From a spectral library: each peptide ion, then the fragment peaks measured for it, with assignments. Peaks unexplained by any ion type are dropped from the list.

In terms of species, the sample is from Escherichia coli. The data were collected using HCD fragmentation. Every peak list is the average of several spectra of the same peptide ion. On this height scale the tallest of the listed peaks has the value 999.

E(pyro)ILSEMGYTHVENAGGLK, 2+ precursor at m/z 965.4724
[1245.624:999] "y12"
[338.208:837] "b3"
[924.491:792] "y9"
[1025.538:786] "y10"
[688.363:745] "y7"
[199.071:724] "int. SE-H2O"
[536.272:640] "b5-H2O"
[407.229:622] "b4-H2O"
[787.431:597] "y8"
[147.113:572] "y1"
[1376.661:441] "y13"
[688.835:434] "y13++"
[425.240:411] "b4"
[623.314:409] "y12++"
[554.282:407] "b5"
[796.872:385] "y15++"
[217.082:372] "int. SE"
[374.240:365] "y4"
[559.320:364] "y6"
[1188.597:316] "y11"
[742.343:276] "b7"
[445.276:273] "y5"
[956.472:268] "parent-H2O++"
[183.113:257] "int. LS-H2O"
[136.076:239] "imm Y"
[853.416:230] "y16++"
[317.218:227] "y3"
[1143.511:199] "b10"
[197.128:165] "a2"
[173.129:162] "int. LS-CO"
[201.123:162] "int. LS"
[310.212:157] "a3"
[685.323:148] "b6"
[1670.739:140] "b16"
Posterior probability: 99%